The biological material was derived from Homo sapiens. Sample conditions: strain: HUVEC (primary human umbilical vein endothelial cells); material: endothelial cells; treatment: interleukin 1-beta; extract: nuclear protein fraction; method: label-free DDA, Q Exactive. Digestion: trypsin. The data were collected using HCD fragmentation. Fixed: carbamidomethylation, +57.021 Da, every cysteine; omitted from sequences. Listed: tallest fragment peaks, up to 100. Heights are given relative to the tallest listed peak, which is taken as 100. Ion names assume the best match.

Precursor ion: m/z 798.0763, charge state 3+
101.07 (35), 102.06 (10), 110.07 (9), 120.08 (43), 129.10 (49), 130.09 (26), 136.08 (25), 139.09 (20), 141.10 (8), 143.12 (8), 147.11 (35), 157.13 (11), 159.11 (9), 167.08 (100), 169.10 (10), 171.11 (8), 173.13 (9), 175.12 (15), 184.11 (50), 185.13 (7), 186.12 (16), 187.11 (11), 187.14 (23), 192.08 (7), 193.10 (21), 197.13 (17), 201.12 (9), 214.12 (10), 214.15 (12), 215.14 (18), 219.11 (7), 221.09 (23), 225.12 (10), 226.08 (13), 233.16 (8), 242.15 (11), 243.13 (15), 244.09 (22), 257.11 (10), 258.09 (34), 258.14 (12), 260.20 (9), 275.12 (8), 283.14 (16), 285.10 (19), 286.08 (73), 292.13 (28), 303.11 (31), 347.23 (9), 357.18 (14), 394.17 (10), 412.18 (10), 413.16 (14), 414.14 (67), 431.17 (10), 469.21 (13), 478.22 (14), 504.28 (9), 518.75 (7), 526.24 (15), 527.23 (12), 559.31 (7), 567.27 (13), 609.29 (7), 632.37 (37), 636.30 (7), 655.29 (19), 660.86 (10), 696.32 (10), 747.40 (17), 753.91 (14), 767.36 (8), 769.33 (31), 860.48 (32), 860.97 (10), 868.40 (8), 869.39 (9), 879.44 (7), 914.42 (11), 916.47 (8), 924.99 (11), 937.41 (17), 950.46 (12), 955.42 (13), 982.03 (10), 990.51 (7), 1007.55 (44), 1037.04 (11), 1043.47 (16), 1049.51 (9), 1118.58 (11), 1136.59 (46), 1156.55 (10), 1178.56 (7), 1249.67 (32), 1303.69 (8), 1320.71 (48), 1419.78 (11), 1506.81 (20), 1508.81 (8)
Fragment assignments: y1 at 147.11; y2 at 260.20; y3 at 347.23; y5 at 632.37; y6 at 747.40; y7 at 860.48; y8 at 1007.55; y8++ at 504.28; y9 at 1136.59; y10 at 1249.67; y11 at 1320.71; y11++ at 660.86; y12 at 1419.78; y13 at 1506.81; y13++ at 753.91; y16++ at 924.99; b2 at 303.11; b3 at 431.17; y1-H2O at 129.10; y1-NH3 at 130.09; y9-H2O at 1118.58; y11-NH3 at 1303.69; y16-NH3++ at 916.47; y18-NH3++ at 1037.04; b2-H2O at 285.10; b2-NH3 at 286.08; b3-H2O at 413.16; b3-NH3 at 414.14; b4-H2O at 526.24; b4-NH3 at 527.23; b5-H2O at 655.29; b6-H2O at 769.33; b7-H2O at 868.40; b8-H2O at 955.42; a2 at 275.12; internal-VA-CO at 143.12; internal-AL-CO at 157.13; internal-VS-CO at 159.11; internal-VS-H2O at 169.10; internal-VA at 171.11; internal-SI-CO at 173.13; internal-AL at 185.13; internal-NV-CO at 186.12; internal-VS at 187.11; internal-SI at 201.12; internal-NV at 214.12; internal-QL-CO at 214.15; internal-LE-CO at 215.14; internal-LE-H2O at 225.12; internal-EN-H2O at 226.08; internal-QL at 242.15; internal-LE at 243.13; internal-EN at 244.09; internal-SVA at 258.14; internal-LEN at 357.18; imm Q at 101.07; imm E at 102.06; imm F at 120.08
Suggested sequence: [+43.0058]-QMQLENVSVALEFLDRESIK [99%]
Modified residues: carbamylation on the N-terminus
Molecular formula: C103H170N28O35S
Calculated mass: 2391.2104 Da
Matched intensity: 63%
Bonds covered: 15 of 19
Observed mass: 2391.207 Da
Residues the ladder does not order: Q1-M2, E5-V7, R16-E17